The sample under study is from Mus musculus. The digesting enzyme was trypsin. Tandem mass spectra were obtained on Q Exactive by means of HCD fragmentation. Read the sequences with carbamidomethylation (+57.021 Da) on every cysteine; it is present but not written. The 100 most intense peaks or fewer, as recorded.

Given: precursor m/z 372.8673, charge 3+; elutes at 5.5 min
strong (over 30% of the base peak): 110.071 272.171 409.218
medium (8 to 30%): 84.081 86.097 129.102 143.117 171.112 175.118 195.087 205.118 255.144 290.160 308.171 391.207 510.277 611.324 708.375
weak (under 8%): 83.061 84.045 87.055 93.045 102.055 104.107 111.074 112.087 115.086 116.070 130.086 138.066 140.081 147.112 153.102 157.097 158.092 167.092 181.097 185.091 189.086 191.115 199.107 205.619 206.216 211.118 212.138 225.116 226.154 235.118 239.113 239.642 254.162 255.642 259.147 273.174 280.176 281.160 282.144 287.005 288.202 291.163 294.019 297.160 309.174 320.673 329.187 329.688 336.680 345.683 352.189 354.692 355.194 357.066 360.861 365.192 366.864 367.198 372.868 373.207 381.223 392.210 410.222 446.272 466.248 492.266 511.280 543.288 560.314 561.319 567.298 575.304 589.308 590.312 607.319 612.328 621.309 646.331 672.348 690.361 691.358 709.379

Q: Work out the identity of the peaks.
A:
86.10  imm. L/I
110.07  imm. H
111.07  imm. H isotope
112.09  imm. R-NH3
143.12  internal GL-CO
158.09  y1-NH3+
167.09  a2+
171.11  internal GL
175.12  y1+
181.10  internal TP-H2O
195.09  b2+
199.11  internal TP
205.12  y3++
205.62  y3++ isotope
211.12  internal TH-CO
235.12  internal HP
239.11  internal TH
254.16  y2-H2O+
255.14  y2-NH3+
255.64  y4++
272.17  y2+
273.17  y2+ isotope
280.18  a3+
290.16  b3-H2O+
291.16  b3-H2O+ isotope
297.16  y5-H2O++
308.17  b3+
309.17  b3+ isotope
345.68  b7-H2O++
366.86  prec-H2O+++
367.20  prec-H2O+++ isotope
372.87  prec+++
381.22  a4+
391.21  b4-H2O+
392.21  b4-H2O+ isotope
409.22  b4+
410.22  b4+ isotope
492.27  y4-H2O+
510.28  y4+
511.28  y4+ isotope
589.31  b6-H2O+
590.31  b6-H2O+ isotope
607.32  b6+
611.32  y5+
612.33  y5+ isotope
690.36  b7-H2O+
691.36  b7-H2O+ isotope

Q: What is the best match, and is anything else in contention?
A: HGLTPTTHPR
Match confidence: very high, 99%

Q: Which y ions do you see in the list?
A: y1, y2, y3, y4 and y5.